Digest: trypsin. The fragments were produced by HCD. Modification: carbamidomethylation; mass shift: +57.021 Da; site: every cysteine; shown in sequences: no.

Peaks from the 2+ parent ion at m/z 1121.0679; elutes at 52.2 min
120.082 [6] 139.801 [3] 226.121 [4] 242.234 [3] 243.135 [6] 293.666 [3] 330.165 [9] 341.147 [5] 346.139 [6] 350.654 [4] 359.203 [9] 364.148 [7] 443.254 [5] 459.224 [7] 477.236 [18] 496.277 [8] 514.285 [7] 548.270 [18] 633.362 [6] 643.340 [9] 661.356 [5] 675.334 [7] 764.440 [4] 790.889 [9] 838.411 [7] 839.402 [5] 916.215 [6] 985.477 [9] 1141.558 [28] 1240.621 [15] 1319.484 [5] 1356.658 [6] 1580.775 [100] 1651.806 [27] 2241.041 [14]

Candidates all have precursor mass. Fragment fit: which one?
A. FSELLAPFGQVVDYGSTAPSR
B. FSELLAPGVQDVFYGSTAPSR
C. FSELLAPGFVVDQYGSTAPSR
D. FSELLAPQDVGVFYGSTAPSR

Option D: FSELLAPQDVGVFYGSTAPSR.

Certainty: 0.99
Identified fragments:
359.203,y3
675.334,y7
838.411,y8
985.477,y9
1141.558,y11
1240.621,y12
1580.775,y15
790.889,y15^2+
1651.806,y16
364.148,b3
477.236,b4
661.356,b6
346.139,b3-18
459.224,b4-18
643.340,b6-18
633.362,a6
226.121,PQ internal
243.135,EL internal
330.165,SEL internal
341.147,PQD internal
120.082,F immonium